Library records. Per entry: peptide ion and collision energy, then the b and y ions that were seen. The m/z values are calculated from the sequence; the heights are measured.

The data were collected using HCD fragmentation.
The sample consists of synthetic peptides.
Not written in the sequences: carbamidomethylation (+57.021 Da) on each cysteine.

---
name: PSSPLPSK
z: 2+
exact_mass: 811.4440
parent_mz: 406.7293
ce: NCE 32
mz_array: [147.11, 185.09, 234.14, 272.12, 331.20, 444.28, 482.26, 541.33, 628.37, 715.40]
intensity_array: [33.5, 25.4, 15.1, 8.1, 100.0, 5.2, 12.5, 21.8, 19.8, 37.4]
label: ["y1+", "b2+", "y2+", "b3+", "y3+", "y4+", "b5+", "y5+", "y6+", "y7+"]

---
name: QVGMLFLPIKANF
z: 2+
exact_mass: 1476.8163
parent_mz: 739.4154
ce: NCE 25
mz_array: [166.09, 228.13, 280.13, 285.16, 351.17, 416.20, 479.26, 529.28, 592.35, 597.34, 599.85, 625.85, 656.88, 675.39, 676.35, 689.40, 789.43, 802.48, 886.49, 949.55, 999.57, 1062.63, 1127.66, 1193.68, 1198.70, 1250.70, 1349.77]
intensity_array: [3.3, 20.8, 8.5, 10.7, 3.1, 12.0, 13.7, 13.4, 2.0, 0.3, 2.1, 1.1, 6.8, 0.6, 11.0, 100.0, 17.6, 38.5, 1.2, 39.9, 4.1, 21.7, 1.1, 3.6, 4.4, 30.7, 1.2]
label: ["y1+", "b2+", "y2+", "b3+", "y3+", "b4+", "y4+", "b5+", "y5+", "y10++", "b11++", "y11++", "b12++", "y12++", "b6+", "y6+", "b7+", "y7+", "b8+", "y8+", "b9+", "y9+", "b10+", "y10+", "b11+", "y11+", "y12+"]

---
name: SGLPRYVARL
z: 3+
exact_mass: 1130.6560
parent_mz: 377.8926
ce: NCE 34
mz_array: [132.10, 145.06, 258.14, 288.20, 359.24, 389.24, 437.77, 458.31, 494.31, 511.30, 522.82, 621.37, 674.36, 777.47, 874.53]
intensity_array: [2.4, 7.2, 0.8, 0.8, 5.6, 4.4, 100.0, 5.0, 14.6, 0.7, 38.0, 13.8, 0.2, 0.3, 0.3]
label: ["y1+", "b2+", "b3+", "y2+", "y3+", "y6++", "y7++", "y4+", "y8++", "b5+", "y9++", "y5+", "b6+", "y6+", "y7+"]

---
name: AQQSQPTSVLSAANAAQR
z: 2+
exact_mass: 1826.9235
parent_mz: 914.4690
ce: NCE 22
mz_array: [175.12, 200.10, 303.18, 328.16, 374.21, 415.19, 445.25, 543.25, 559.29, 630.33, 640.30, 643.35, 701.37, 707.38, 741.35, 750.89, 788.40, 814.92, 828.38, 878.95, 901.48, 927.45, 1000.55, 1040.54, 1087.59, 1127.57, 1188.63, 1198.61, 1269.64, 1285.69, 1383.69, 1413.74, 1454.72, 1500.78, 1525.76, 1628.84, 1653.82]
intensity_array: [3.3, 5.7, 2.9, 11.9, 4.4, 7.5, 3.7, 30.8, 7.5, 9.4, 0.4, 3.5, 5.6, 2.2, 2.4, 1.6, 16.4, 16.7, 1.7, 0.6, 21.8, 7.3, 5.4, 5.4, 6.9, 2.1, 2.9, 2.8, 3.7, 100.0, 0.8, 6.4, 2.2, 9.5, 1.3, 1.7, 1.6]
label: ["y1+", "b2+", "y2+", "b3+", "y3+", "b4+", "y4+", "b5+", "y5+", "y6+", "b6+", "y13++", "y7+", "y14++", "b7+", "y15++", "y8+", "y16++", "b8+", "y17++", "y9+", "b9+", "y10+", "b10+", "y11+", "b11+", "y12+", "b12+", "b13+", "y13+", "b14+", "y14+", "b15+", "y15+", "b16+", "y16+", "b17+"]

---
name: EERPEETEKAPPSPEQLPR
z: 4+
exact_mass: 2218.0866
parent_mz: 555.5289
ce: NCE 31
mz_array: [136.59, 175.12, 257.16, 259.09, 272.17, 370.21, 385.26, 415.19, 432.87, 436.19, 494.24, 510.78, 512.25, 513.31, 546.30, 564.76, 569.60, 600.28, 612.29, 641.29, 642.36, 648.81, 697.36, 739.41, 740.85, 770.33, 789.38, 826.44, 853.90, 871.38, 917.93, 923.49, 1000.42, 1020.55, 1128.52, 1199.55]
intensity_array: [1.5, 9.6, 1.5, 0.8, 29.2, 100.0, 31.2, 5.7, 6.8, 0.9, 2.1, 4.4, 1.4, 97.5, 2.1, 2.9, 1.0, 20.4, 1.3, 5.6, 51.5, 25.0, 4.6, 62.3, 76.8, 7.1, 1.5, 7.1, 7.3, 3.5, 3.1, 1.9, 9.5, 0.9, 4.0, 11.5]
label: ["y2++", "y1+", "y4++", "b2+", "y2+", "y6++", "y3+", "b3+", "b11+++", "b7++", "b13+++", "y9++", "b4+", "y4+", "y10++", "b9++", "b15+++", "b10++", "b16+++", "b5+", "y5+", "b11++", "y18+++", "y6+", "b13++", "b6+", "b14++", "y7+", "b15++", "b7+", "b16++", "y8+", "b8+", "y9+", "b9+", "b10+"]

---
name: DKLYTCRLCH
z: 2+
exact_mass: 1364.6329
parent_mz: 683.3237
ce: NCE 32
mz_array: [156.08, 244.13, 316.11, 357.21, 561.76, 625.81, 745.32, 846.37, 937.46, 1009.43, 1122.52, 1210.57]
intensity_array: [100.0, 10.4, 7.9, 11.4, 6.2, 6.6, 6.9, 16.0, 4.4, 26.3, 15.9, 5.6]
label: ["y1+", "b2+", "y2+", "b3+", "y8++", "y9++", "y5+", "y6+", "b7+", "y7+", "y8+", "b9+"]